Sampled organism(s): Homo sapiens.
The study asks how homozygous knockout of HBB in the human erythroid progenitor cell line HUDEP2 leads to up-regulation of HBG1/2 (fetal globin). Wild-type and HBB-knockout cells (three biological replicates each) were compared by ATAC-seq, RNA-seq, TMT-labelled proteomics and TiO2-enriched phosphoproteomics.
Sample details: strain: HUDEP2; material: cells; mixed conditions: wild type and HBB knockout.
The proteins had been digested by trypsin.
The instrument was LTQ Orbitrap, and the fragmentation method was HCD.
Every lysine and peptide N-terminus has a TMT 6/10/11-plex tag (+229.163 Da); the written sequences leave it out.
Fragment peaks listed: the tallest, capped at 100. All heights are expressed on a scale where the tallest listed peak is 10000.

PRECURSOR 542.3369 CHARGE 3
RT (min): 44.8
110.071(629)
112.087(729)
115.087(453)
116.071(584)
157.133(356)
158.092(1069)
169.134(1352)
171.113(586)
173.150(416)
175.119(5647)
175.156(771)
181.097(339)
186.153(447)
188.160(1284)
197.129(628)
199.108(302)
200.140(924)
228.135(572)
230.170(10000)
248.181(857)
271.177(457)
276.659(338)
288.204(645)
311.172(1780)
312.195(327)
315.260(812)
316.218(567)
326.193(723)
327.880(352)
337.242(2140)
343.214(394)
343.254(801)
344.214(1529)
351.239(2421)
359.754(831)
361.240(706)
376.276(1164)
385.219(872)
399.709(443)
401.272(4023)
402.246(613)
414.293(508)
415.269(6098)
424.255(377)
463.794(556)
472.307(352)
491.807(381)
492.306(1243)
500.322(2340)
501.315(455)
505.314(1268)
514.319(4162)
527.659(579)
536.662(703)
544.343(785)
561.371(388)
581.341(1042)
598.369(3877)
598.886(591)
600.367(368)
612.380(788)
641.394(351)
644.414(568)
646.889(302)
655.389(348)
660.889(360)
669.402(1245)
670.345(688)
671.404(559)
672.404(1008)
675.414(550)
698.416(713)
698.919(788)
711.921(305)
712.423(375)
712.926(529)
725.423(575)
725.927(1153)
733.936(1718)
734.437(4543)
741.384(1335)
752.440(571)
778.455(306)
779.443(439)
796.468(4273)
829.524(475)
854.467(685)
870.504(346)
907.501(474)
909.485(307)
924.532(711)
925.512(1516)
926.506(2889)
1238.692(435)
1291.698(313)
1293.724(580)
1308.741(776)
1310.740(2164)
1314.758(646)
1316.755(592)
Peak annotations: 112.087 -> Imm-R-NH3; 158.092 -> y1-NH3; 175.119 -> y1; 230.170 -> intact tag; 271.177 -> y2-NH3; 288.204 -> y2; 311.172 -> internal-PVN; 316.218 -> a1; 344.214 -> b1; 351.239 -> b2(2+); 385.219 -> y3-NH3; 402.246 -> y3; 415.269 -> b3(2+); 424.255 -> internal-PVNI; 463.794 -> b4(2+); 501.315 -> y4; 505.314 -> b5-H2O(2+); 514.319 -> b5(2+); 536.662 -> prec-NH3(3+); 581.341 -> y5-NH3; 598.369 -> y5; 612.380 -> b7(2+); 641.394 -> y9(2+); 660.889 -> b8-NH3(2+); 669.402 -> b8(2+); 778.455 -> y7-H2O; 779.443 -> y7-NH3; 796.468 -> y7; 829.524 -> b3; 907.501 -> y8-NH3; 924.532 -> y8
Leading candidate: NKQPTPVNIR (99%)
Molecular formula: C66[13C]8H127N19[15N]2O19
Theoretical neutral mass: 1623.9826 Da
Precursor mass error: +3.8 ppm
Cleavages seen: 9 of 9
Protein's organism: Homo sapiens
Measured neutral mass: 1623.989 Da
Residues the ladder does not order: none